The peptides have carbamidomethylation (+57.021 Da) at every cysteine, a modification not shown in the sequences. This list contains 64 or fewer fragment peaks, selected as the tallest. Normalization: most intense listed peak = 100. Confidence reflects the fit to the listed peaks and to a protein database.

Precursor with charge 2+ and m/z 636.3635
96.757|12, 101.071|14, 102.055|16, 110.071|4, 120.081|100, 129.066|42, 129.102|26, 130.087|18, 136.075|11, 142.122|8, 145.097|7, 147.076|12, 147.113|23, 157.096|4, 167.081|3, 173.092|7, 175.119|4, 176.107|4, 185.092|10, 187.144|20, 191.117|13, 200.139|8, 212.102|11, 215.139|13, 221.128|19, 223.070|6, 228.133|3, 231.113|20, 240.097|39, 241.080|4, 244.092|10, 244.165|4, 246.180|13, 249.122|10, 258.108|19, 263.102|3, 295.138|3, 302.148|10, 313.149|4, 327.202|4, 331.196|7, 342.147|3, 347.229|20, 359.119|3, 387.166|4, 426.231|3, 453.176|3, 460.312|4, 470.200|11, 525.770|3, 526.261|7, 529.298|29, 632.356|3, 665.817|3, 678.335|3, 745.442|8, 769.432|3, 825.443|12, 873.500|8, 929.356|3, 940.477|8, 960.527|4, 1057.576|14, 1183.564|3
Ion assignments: 147.11 y1 +K | 244.17 y2 +P | 331.20 y3 +S | 632.36 y6 +STI | 745.44 y7 +L | 873.50 y8 +Q | 960.53 y9 +S | 1057.58 y10 +P | 529.30 y10^2 | 215.14 b2 +LT | 129.10 y1-H2O | 130.09 y1-NH3 | 187.14 a2 | 295.14 int PSQ-H2O | 313.15 int PSQ | 426.23 int PSQL | 101.07 Imm-Q
Peptide call: LTPSQLSTISPK
How sure: high
Monoisotopic mass: 1270.7133 Da
Matched intensity: 28%
Bonds covered: 8 of 11
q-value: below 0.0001
Protein: Glutathione synthetase (TRIADDRAFT_52594, B3RJE3)
Residues: 10-21
Precursor neutral mass: 1270.712 Da
Apparently also in the isolation window: EQFTAFDQDGNGHITVK, 3+, precursor 636.30. Ions: 246.18 y2 | 258.11 b2 | 347.23 y3 | 460.31 y4 | 940.48 y9 | 1183.56 y11

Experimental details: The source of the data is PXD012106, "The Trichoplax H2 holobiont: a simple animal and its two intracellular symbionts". Source species: Trichoplax sp. H2. Conditions of this sample: material: whole animals. enzyme=trypsin. The spectra come from Q Exactive, and fragmentation was by HCD.